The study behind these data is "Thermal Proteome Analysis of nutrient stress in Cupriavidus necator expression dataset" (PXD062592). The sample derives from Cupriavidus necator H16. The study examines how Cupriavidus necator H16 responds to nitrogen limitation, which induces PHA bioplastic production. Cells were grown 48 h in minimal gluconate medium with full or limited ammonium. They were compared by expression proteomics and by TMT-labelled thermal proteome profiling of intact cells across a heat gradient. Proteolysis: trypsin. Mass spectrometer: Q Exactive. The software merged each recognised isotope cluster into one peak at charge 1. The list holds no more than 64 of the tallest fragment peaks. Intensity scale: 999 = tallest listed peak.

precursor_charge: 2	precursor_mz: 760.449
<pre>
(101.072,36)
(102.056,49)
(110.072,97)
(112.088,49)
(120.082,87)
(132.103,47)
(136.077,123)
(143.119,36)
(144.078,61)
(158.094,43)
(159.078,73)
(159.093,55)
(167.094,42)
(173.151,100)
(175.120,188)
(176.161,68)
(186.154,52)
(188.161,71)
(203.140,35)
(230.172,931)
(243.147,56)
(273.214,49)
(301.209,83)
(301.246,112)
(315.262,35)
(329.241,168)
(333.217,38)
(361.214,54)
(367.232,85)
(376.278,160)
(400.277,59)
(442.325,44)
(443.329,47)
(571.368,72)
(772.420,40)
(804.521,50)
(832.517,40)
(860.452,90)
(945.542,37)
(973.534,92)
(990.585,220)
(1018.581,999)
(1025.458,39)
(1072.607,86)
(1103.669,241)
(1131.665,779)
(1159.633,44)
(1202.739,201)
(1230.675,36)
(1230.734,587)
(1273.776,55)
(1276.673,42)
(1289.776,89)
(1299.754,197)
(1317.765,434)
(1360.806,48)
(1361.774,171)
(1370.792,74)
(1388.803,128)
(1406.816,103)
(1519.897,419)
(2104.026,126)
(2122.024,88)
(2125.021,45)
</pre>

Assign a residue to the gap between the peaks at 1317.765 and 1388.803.
The step is 71.038; alanine (A) has residue mass 71.037 and matches it.

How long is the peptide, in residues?
10 residues.

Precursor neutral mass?
1518.883 Da, from (m/z − 1.00728) × 2.

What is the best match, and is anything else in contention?
[TMT6plex]-MNK[TMT6plex]GELVSAI
Assignment confidence: 99%
Runners-up: none

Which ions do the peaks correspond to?
b5 = 1018.58; cleaved tag = 230.17; b6 = 1131.67; b7 = 1230.73; b8 = 1317.77; parent = 1519.90; a6 = 1103.67; a5 = 990.59; a7 = 1202.74; b8-H2O = 1299.75; b9 = 1388.80; a8 = 1289.78; b9-H2O = 1370.79; b1 = 361.21; a3 = 804.52; imm E = 102.06; a9 = 1360.81; y1 = 132.10; b3 = 832.52; a1 = 333.22; y2 = 203.14

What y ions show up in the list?
y1 and y2.